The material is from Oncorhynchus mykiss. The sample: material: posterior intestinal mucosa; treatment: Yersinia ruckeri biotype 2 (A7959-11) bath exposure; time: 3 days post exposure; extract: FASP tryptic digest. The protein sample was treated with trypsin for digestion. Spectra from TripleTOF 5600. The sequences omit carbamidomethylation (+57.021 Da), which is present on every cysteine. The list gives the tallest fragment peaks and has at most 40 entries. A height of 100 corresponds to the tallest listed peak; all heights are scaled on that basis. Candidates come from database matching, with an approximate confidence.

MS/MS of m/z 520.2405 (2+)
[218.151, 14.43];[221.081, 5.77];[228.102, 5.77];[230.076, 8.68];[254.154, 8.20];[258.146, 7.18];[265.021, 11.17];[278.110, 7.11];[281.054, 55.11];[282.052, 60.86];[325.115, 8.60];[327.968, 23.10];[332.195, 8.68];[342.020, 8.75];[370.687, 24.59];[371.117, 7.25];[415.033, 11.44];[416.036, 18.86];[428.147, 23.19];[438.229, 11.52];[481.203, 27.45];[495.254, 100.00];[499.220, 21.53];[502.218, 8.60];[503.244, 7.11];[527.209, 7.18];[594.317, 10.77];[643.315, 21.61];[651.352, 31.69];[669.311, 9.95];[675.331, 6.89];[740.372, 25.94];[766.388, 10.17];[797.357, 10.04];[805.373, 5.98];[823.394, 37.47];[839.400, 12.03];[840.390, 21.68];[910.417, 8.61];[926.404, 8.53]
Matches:
#1 ESGDGVGGYAK (prob. 0.99)
Chemical formula: C43H66N12O18 | Precursor error: +4.5 ppm | Measured neutral mass: 1038.466 Da
Ion assignments:
[218.151, 14.43] = y2;[221.081, 5.77] = none;[228.102, 5.77] = none;[230.076, 8.68] = int(GDG);[254.154, 8.20] = none;[258.146, 7.18] = none;[265.021, 11.17] = none;[278.110, 7.11] = none;[281.054, 55.11] = none;[282.052, 60.86] = none;[325.115, 8.60] = none;[327.968, 23.10] = none;[332.195, 8.68] = none;[342.020, 8.75] = none;[370.687, 24.59] = none;[371.117, 7.25] = b4-H2O;[415.033, 11.44] = none;[416.036, 18.86] = none;[428.147, 23.19] = b5-H2O;[438.229, 11.52] = y4;[481.203, 27.45] = none;[495.254, 100.00] = y5;[499.220, 21.53] = none;[502.218, 8.60] = none;[503.244, 7.11] = none;[527.209, 7.18] = b6-H2O;[594.317, 10.77] = y6;[643.315, 21.61] = none;[651.352, 31.69] = y7;[669.311, 9.95] = none;[675.331, 6.89] = none;[740.372, 25.94] = none;[766.388, 10.17] = y8;[797.357, 10.04] = none;[805.373, 5.98] = y9-H2O;[823.394, 37.47] = y9;[839.400, 12.03] = none;[840.390, 21.68] = none;[910.417, 8.61] = y10;[926.404, 8.53] = none